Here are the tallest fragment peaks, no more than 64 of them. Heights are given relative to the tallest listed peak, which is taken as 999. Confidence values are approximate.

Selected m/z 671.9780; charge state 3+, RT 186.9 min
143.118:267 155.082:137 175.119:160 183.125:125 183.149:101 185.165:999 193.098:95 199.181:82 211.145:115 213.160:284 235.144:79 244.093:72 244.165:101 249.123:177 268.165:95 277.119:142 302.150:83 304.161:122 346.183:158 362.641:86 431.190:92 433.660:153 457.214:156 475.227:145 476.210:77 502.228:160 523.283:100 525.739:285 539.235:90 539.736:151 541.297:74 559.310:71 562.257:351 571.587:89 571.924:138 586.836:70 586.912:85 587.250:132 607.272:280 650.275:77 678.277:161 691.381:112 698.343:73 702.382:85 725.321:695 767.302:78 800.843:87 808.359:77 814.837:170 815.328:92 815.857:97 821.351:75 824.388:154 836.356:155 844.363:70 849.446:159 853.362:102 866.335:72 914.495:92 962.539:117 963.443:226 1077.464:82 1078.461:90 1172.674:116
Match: LVPGFEAPVNLVYSEGNR, carrying an iron(III) ion in place of three protons (+52.911 Da) at an undetermined site [90%]
Precursor neutral mass: 2012.912 Da
Peak assignments: a2 185.165, y6 725.321, y5 562.257, b2 213.160, y1 175.119, y3 346.183, y4-H2O 457.214, y7 824.388, y4 475.227, internal-APV 268.165, b10 13C 1078.461, internal-PGF 302.150, b10 1077.464, b7 767.302

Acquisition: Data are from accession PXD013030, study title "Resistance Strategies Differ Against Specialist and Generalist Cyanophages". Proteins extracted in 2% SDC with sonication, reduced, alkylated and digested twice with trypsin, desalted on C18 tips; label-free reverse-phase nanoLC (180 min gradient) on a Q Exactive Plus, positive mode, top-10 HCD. The sample: organism: Synechococcus; treatment: cyanophage infection. Enzymatic digestion was performed using trypsin. Dissociation method: HCD.